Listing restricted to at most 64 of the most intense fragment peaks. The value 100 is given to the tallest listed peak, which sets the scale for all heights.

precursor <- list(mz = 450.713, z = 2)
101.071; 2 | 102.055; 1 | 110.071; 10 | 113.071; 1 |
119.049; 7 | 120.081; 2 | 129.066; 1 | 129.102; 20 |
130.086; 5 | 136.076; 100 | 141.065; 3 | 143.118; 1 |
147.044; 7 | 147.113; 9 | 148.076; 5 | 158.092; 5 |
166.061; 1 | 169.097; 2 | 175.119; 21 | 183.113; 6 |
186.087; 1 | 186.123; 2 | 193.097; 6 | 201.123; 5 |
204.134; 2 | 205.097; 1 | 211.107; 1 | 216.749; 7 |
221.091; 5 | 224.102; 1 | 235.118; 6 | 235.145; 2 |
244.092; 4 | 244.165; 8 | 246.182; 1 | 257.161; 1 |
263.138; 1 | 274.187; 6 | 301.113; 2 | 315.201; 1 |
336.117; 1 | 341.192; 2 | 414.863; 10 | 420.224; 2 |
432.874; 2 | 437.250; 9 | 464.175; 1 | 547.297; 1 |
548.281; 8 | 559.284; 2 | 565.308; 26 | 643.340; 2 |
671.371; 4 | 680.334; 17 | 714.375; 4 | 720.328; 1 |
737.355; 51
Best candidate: YGDQYVR (99%)
Modifications: none
Formula: C40H57N11O13
Intensity explained: 65%
Backbone bonds with an ion: 6 of 6
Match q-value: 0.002
Fragment ions:
m/z 101.071: immonium Q
m/z 136.076: immonium Y
m/z 158.092: y1-17
m/z 175.119: y1
m/z 193.097: a2
m/z 221.091: b2
m/z 235.145: int. YV-28
m/z 244.092: int. DQ
m/z 257.161: y2-17
m/z 263.138: int. YV
m/z 274.187: y2
m/z 301.113: int. GDQ
m/z 336.117: b3
m/z 420.224: y3-17
m/z 437.250: y3
m/z 464.175: b4
m/z 547.297: y4-18
m/z 548.281: y4-17
m/z 565.308: y4
m/z 680.334: y5
m/z 720.328: y6-17
m/z 737.355: y6

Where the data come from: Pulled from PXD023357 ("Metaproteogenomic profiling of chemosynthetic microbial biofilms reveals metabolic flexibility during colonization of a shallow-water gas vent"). The sample: organism: microbial mat metagenome (Epsilon- and Gammaproteobacteria); material: filamentous microbial biofilm; setting: shallow-water marine gas vent, about 3 m depth; extract: total protein, Laemmli buffer and urea, in-gel trypsin digest; method: label-free nanoLC-MS/MS, C18, Q Exactive HF, data-dependent acquisition. Proteolytic enzyme: trypsin.